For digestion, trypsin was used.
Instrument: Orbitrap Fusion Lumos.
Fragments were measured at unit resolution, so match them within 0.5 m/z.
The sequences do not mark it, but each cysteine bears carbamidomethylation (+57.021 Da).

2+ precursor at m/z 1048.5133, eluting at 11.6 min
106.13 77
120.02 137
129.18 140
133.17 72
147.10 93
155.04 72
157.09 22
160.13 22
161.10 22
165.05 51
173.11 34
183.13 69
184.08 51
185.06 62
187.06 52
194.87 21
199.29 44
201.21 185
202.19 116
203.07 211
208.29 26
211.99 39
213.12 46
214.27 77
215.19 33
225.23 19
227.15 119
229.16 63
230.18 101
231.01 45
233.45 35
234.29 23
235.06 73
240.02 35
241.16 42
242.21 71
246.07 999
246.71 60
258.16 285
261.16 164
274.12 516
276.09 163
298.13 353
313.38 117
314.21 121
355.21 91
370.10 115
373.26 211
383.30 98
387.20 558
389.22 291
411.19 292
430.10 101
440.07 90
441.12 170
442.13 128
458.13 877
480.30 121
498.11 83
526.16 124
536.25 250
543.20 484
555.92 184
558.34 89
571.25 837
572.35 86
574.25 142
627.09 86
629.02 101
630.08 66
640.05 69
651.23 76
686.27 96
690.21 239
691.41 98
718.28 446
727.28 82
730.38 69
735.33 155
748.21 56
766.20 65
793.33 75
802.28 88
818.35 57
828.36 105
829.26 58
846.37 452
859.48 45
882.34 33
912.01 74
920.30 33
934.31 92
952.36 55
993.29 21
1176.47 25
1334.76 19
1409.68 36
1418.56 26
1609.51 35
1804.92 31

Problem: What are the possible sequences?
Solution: CIVNSISLKEGEDDFLEK
Posterior probability: 0.99

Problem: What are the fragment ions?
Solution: 147.10 (y1), 276.09 (y2), 389.22 (y3), 536.25 (y4), 651.23 (y5), 766.20 (y6), 952.36 (y8), 1409.68 (y12), 912.01 (y16²⁺), 274.12 (b2), 373.26 (b3), 574.25 (b5), 129.18 (y1-H2O), 258.16 (y2-H2O), 934.31 (y8-H2O), 1804.92 (y16-H2O), 355.21 (b3-H2O), 133.17 (a1), 246.07 (a2), 859.48 (a8), 120.02 (Imm-F)

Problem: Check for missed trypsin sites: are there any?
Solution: Uncut after K9; total 1.

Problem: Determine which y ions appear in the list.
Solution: y1, y2, y3, y4, y5, y6, y8, y12 and y16.

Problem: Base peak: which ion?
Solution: The peak at m/z 246.07 is assigned to a2, which represents the first 2 residues (CI), charge 1+, minus CO.

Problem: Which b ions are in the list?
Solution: b2, b3 and b5.